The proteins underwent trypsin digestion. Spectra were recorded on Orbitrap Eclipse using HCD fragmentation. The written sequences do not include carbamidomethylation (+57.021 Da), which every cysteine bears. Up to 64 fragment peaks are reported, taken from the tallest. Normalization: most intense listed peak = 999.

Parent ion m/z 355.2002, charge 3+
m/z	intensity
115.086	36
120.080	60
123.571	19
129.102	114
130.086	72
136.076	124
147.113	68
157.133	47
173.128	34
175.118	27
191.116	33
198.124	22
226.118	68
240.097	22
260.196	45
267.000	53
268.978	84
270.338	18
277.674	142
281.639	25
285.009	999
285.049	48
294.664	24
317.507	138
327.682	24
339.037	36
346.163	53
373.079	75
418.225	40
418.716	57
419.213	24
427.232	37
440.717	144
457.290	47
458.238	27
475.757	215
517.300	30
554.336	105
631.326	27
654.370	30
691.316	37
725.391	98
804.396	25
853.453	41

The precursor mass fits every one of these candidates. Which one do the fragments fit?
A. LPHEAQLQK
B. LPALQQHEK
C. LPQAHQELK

The answer is C, LPQAHQELK. Matching the b and y ions to the spectrum gives 4 for A, 4 for B and 9 for C.

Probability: 0.99
Interpreted peaks: y(1)-H2O+ 129.10, y(1)-NH3+ 130.09, y(1)+ 147.11, y(2)+ 260.20, y(8)+++ 317.51, y(5)++ 327.68, y(7)-H2O++ 418.23, y(7)-NH3++ 418.72, y(7)++ 427.23, y(8)++ 475.76, y(4)+ 517.30, internal PQAHQE 691.32, y(6)+ 725.39, b(7)+ 804.40, y(7)+ 853.45